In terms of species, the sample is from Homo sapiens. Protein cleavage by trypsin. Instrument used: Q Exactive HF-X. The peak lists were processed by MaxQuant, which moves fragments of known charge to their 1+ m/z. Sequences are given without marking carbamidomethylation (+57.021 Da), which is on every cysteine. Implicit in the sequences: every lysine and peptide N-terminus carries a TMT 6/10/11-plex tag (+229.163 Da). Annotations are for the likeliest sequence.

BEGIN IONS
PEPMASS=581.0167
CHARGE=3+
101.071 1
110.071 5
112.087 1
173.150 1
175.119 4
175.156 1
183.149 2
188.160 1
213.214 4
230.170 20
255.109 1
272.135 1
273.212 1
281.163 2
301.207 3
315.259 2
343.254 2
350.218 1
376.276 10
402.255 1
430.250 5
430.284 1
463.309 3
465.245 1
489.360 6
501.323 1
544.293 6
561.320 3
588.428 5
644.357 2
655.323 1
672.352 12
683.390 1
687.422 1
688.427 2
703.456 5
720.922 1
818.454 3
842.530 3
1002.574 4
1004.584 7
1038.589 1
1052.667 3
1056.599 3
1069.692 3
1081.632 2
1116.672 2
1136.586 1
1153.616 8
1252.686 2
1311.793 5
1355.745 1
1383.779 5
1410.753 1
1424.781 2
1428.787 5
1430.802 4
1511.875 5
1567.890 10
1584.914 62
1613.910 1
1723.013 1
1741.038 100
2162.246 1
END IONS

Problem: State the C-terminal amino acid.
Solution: K = lysine.

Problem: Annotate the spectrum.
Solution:
376.276,y(1) +K
489.360,y(2) +L
588.428,y(3) +V
703.456,y(4) +D
430.284,y(5)^2 +R
1069.692,y(7) +PI
1311.793,y(9) +NQ
720.922,y(10)^2 +E
301.207,b(1) +A
430.250,b(2) +E
544.293,b(3) +N
672.352,b(4) +Q
1038.589,b(7) +PIR
1153.616,b(8) +D
1252.686,b(9) +V
683.390,b(10)^2 +L
842.530,y(5)-NH3
1052.667,y(7)-NH3
655.323,b(4)-NH3
1136.586,b(8)-NH3
273.212,a(1)
402.255,a(2)
644.357,a(4)
1741.038,precursor
101.071,imm Q
112.087,imm R-NH3
230.170,cleaved tag

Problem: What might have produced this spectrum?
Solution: AENQPIRDVLK (99%)

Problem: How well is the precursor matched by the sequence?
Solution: From the calculated m/z, 581.0173, an error of -1.0 ppm follows.

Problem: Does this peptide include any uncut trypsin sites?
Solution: Total missed: 1 (after R7).

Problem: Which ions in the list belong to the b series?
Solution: b1, b2, b3, b4, b7, b8, b9 and b10.

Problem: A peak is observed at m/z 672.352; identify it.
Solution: The signal at m/z 672.352 corresponds to b(4), namely the first 4 residues (AENQ), charge 1+.